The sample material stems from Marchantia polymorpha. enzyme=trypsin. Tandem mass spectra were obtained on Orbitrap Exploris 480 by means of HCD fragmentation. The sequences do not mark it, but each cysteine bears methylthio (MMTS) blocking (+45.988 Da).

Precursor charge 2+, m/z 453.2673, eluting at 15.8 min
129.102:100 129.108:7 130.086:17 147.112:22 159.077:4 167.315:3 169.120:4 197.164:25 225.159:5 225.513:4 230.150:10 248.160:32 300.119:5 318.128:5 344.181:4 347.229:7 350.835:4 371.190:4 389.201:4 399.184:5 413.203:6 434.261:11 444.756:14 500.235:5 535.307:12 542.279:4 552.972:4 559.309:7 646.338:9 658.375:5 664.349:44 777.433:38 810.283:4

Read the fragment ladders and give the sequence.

Neutral mass 904.520 Da (precursor m/z 453.2673, 2+).

The y ladder begins at 19.018 (water plus a proton) and is read from the C-terminus:
y1 147.112: +128.094 = K
y2 248.160: +101.048 = T
y3 347.229: +99.069 = V
y4 434.261: +87.032 = S
y5 535.307: +101.046 = T
y6 664.349: +129.042 = E
y7 777.433: +113.084 = L/I
Subtracting the last y ion from MH+: 128.09 = K

b ladder, starting at 1.007 for a proton, read from the N-terminus:
b? 559.309: +558.302 = a gap (residues unknown)
b? 658.375: +99.066 = V
Subtract the last b ion from the whole peptide (MH+, less water): 229.14 = a gap that could be K + T

The spectrum matches KIETSVTK, whose calculated mass is 904.523 Da. The steps do not tell L from I, so the letters chosen there are not shown by the ladders.

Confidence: high, 99%
Matched peaks:
129.102 → y1-H2O
130.086 → y1-NH3
147.112 → y1
225.159 → b2-NH3
230.150 → y2-H2O
248.160 → y2
300.119 → int(ETS-H2O)
318.128 → int(ETS)
344.181 → int(IET)
347.229 → y3
389.201 → int(TSVT)
434.261 → y4
444.756 → p-NH3(2+)
535.307 → y5
542.279 → b5-NH3
559.309 → b5
646.338 → y6-H2O
658.375 → b6
664.349 → y6
777.433 → y7